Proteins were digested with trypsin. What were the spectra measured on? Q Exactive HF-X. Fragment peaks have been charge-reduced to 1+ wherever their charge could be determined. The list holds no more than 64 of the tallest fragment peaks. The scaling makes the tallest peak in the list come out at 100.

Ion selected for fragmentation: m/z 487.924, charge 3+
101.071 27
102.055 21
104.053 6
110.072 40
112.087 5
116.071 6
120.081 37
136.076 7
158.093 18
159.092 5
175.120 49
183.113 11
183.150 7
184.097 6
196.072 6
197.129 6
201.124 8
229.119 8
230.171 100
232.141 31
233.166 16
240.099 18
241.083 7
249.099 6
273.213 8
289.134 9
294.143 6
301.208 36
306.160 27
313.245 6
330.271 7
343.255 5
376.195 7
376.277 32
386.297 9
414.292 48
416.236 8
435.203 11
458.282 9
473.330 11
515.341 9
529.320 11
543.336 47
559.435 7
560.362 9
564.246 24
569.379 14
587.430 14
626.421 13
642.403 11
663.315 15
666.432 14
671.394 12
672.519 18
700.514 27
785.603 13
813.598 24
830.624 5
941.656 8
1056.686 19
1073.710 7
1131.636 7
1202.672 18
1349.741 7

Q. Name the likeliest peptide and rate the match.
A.
1) [+229.1629]-ALEQQVEEMR | high

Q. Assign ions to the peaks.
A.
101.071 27 immonium Q
102.055 21 immonium E
104.053 6 immonium M
110.072 40 n/a
112.087 5 immonium R-NH3
116.071 6 n/a
120.081 37 n/a
136.076 7 n/a
158.093 18 y1-NH3
159.092 5 n/a
175.120 49 y1
183.113 11 n/a
183.150 7 n/a
184.097 6 n/a
196.072 6 n/a
197.129 6 n/a
201.124 8 n/a
229.119 8 n/a
230.171 100 tag ion
232.141 31 n/a
233.166 16 n/a
240.099 18 n/a
241.083 7 n/a
249.099 6 n/a
273.213 8 a1
289.134 9 y2-NH3
294.143 6 n/a
301.208 36 b1
306.160 27 y2
313.245 6 n/a
330.271 7 n/a
343.255 5 n/a
376.195 7 n/a
376.277 32 n/a
386.297 9 a2
414.292 48 b2
416.236 8 n/a
435.203 11 y3
458.282 9 n/a
473.330 11 n/a
515.341 9 a3
529.320 11 n/a
543.336 47 b3
559.435 7 n/a
560.362 9 n/a
564.246 24 y4
569.379 14 n/a
587.430 14 n/a
626.421 13 n/a
642.403 11 n/a
663.315 15 y5
666.432 14 n/a
671.394 12 b4
672.519 18 n/a
700.514 27 n/a
785.603 13 n/a
813.598 24 n/a
830.624 5 n/a
941.656 8 n/a
1056.686 19 n/a
1073.710 7 n/a
1131.636 7 n/a
1202.672 18 n/a
1349.741 7 n/a

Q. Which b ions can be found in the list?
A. b1, b2, b3 and b4.